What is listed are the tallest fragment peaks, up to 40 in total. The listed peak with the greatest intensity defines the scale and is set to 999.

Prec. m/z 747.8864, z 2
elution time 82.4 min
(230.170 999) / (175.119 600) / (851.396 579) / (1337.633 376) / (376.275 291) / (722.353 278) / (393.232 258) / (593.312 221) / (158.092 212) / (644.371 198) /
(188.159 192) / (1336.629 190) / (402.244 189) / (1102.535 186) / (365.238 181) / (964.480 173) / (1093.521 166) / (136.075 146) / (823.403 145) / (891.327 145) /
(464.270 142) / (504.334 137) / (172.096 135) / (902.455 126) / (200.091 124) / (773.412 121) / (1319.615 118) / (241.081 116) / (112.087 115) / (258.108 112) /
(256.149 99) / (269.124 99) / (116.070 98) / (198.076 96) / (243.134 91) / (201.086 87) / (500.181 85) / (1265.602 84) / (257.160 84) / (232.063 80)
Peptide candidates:
1) [+229.1629]-YAEEELEQVR (very strong)
Modifications: a TMT 6/10/11-plex tag on the N-terminus
Calculated monoisotopic mass: 1493.7565 Da
Precursor error: +1.2 ppm
Bonds covered: 8 of 9
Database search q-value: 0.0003
Observed mass: 1493.758 Da
What each peak is: 175.119 y1+, 402.244 y3+, 644.371 y5+, 773.412 y6+, 902.455 y7+, 1102.535 y9+, 393.232 b1+, 464.270 b2+, 593.312 b3+, 722.353 b4+, 851.396 b5+, 964.480 b6+, 1093.521 b7+, 158.092 y1-NH3+, 257.160 y2-NH3+, 365.238 a1+, 823.403 a5+, 201.086 internal-AE, 243.134 internal-EL, 258.108 internal-EQ, 112.087 Imm-R-NH3, 136.075 Imm-Y, 230.170 whole tag

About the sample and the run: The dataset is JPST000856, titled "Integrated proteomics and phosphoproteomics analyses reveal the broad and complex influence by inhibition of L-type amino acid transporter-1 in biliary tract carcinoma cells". Derived from Homo sapiens. The sample: strain: KKU-213; material: biliary tract cancer cells; extract: whole proteome. Cleavage enzyme: trypsin. The instrument in this experiment was Q Exactive.